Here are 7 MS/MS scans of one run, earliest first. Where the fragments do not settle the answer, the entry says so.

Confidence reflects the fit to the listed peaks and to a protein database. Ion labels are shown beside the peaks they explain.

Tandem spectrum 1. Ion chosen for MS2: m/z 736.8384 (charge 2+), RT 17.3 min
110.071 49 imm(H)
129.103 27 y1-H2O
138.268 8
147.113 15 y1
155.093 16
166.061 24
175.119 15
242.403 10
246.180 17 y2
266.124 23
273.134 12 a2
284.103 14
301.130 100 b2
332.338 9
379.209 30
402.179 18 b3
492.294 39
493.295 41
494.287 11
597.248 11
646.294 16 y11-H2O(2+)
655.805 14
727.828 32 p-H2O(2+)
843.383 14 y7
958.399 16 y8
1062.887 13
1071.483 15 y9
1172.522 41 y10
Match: YHTIN[+0.9840]GHNC[+57.0215]EVK
Reliability: very strong, 98%

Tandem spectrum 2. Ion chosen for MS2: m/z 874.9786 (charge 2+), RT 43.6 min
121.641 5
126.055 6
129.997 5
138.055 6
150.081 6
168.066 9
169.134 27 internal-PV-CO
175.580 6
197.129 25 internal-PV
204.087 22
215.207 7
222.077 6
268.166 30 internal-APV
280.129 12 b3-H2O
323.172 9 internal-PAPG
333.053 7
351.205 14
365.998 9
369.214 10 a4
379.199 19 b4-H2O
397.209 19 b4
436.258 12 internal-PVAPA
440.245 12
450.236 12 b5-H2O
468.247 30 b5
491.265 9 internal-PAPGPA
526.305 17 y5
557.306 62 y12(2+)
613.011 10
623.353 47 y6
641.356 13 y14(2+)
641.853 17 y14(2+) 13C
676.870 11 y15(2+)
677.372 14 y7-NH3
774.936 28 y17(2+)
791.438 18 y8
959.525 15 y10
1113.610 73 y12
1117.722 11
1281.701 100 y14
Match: EAPVAPAPGPAPAPPPGQK
Reliability: strong, 90%

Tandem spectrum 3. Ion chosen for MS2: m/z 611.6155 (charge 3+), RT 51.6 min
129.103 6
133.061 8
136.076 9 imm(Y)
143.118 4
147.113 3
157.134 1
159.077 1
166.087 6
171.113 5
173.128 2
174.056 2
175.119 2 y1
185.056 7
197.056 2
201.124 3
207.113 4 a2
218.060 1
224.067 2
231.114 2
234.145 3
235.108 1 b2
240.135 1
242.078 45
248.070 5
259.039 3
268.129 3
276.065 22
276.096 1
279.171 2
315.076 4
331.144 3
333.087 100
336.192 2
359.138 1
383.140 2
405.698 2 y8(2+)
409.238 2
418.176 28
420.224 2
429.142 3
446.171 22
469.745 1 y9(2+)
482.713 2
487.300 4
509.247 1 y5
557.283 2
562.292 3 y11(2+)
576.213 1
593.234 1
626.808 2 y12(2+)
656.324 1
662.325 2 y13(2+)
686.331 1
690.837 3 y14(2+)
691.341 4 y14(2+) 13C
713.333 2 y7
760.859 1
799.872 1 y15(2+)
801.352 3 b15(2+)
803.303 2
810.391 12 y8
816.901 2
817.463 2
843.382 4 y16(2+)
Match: FSW[+31.9898]GAEGQKPGFGYGGR
Reliability: weak, 40%

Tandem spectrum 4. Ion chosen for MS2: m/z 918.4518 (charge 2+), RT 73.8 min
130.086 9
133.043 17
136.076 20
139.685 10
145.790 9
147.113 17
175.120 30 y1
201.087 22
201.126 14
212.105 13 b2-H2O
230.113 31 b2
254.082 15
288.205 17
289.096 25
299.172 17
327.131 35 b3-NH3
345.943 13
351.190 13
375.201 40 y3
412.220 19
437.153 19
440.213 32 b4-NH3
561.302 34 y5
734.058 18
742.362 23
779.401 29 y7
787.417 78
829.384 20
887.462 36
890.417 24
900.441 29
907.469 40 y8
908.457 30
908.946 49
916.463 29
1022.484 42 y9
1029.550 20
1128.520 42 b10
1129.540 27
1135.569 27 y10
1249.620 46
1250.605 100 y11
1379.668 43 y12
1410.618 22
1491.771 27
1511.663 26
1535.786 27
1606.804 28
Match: QTNLEN[+0.9840]LDQAFSVAER
Reliability: moderate, 75%
Next best: QTN[+0.9840]LENLDQAFSVAER - very weak, 10%; QTNLENLDQAFSVAER with an M+1 precursor - very weak, 10%

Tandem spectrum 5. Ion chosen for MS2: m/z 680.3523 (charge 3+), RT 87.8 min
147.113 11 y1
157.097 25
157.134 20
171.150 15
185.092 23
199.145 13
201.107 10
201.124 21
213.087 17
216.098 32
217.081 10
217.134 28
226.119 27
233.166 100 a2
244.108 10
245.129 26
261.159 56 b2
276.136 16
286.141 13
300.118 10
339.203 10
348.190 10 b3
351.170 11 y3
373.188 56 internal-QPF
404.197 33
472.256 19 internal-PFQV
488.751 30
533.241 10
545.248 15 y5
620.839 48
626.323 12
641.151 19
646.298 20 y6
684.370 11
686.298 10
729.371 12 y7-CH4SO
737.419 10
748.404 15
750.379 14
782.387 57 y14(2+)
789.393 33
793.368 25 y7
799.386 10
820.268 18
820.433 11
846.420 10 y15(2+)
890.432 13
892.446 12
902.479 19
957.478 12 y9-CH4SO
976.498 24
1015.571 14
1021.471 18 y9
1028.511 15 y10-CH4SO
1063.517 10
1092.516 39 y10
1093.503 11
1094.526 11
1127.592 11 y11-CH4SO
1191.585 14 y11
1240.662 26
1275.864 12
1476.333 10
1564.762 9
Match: FLSQPFQVAEVFTGHM[+15.9949]GK
Reliability: moderate, 75%

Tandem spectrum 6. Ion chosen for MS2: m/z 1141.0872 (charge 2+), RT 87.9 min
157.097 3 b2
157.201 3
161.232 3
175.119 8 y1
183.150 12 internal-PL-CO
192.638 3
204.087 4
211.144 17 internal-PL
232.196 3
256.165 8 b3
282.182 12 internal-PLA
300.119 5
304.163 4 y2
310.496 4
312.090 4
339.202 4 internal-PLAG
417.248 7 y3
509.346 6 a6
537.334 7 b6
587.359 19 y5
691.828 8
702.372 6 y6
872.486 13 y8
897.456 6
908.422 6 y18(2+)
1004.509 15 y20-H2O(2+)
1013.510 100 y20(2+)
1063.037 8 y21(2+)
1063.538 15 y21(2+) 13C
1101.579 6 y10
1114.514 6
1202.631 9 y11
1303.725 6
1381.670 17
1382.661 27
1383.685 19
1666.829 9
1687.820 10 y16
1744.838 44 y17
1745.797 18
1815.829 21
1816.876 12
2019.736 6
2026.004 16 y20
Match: GVVPLAGTD[-18.0106]GETTTQGLDGLLER
Reliability: weak, 55%
Next best: GVVPLAGT[-18.0106]DGETTTQGLDGLLER - very weak, 15%; GVVPLAGTDGET[-18.0106]TTQGLDGLLER - very weak, 15%

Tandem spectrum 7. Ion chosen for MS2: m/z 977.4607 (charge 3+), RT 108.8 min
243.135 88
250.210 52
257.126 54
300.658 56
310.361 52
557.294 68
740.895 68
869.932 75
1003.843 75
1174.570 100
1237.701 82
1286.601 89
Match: unassigned

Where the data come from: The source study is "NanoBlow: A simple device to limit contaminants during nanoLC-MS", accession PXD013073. The origin of the sample is Mus musculus. Whole mouse brain lysed in SDC, reduced/alkylated, trypsin digested, HLB-SPE cleanup; Easy-nLC 1000 with 7 cm C18-AQ column, 12 or 120 min gradients, Q Exactive positive mode, top-15 DDA HCD. Sample details: material: brain tryptic digest; dose: 100 ng peptide injected. The enzyme used for digestion was trypsin. Instrument used: Q Exactive. Fragmentation used: HCD.